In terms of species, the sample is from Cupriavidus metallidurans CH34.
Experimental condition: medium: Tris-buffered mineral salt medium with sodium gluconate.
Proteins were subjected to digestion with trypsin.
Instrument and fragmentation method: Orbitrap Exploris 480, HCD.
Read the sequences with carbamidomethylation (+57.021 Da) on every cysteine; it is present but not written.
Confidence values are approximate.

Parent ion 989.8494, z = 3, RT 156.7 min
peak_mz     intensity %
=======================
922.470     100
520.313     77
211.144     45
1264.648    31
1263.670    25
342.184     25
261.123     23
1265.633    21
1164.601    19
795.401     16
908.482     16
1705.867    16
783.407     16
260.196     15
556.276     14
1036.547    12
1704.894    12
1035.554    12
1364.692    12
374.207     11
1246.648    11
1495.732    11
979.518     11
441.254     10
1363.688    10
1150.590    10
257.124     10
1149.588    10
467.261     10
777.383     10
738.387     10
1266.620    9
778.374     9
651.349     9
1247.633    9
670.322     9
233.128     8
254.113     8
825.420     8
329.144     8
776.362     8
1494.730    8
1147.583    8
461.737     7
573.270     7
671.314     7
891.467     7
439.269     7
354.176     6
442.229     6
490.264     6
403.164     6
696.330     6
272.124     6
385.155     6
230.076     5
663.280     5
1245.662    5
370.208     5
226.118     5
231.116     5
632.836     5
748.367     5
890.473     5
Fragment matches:
260.196	y2
520.313	y4
651.349	y5
738.387	y6
825.420	y7
922.470	y8
461.737	y8²⁺
1035.554	y9
1149.588	y10
1363.688	y12
1494.730	y13
354.176	b5
467.261	b6
696.330	b8
795.401	b9
908.482	b10
979.518	b11
1036.547	b12
1164.601	b13
1263.670	b14
777.383	b9-H2O
778.374	b9-NH3
890.473	b10-H2O
891.467	b10-NH3
1147.583	b13-NH3
1245.662	b14-H2O
1246.648	b14-NH3
439.269	a6
211.144	internal PI
226.118	internal AGP
230.076	internal ND
231.116	internal MV
233.128	internal PY-CO
254.113	internal PSS-H2O
257.124	internal AGQ
261.123	internal PY
272.124	internal PSS
329.144	internal NDV
342.184	internal PIM
370.208	internal LAGQ
374.207	internal PYI
403.164	internal PSSM
441.254	internal VPIM
442.229	internal LNDV
556.276	internal PIMVD
663.280	internal PSSMPY
670.322	internal PIMVDN
1150.590	y10+i
1364.692	y12+i
1495.732	y13+i
Match: GAGPALNDVLAGQVPIMVDNLPSSMPYIK 99%
Modifications: none; Chemical formula: C132H215N33O40S2; Backbone bonds with an ion: 19 of 28; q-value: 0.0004; Protein's organism: Cupriavidus metallidurans; Measured neutral mass: 2966.526 Da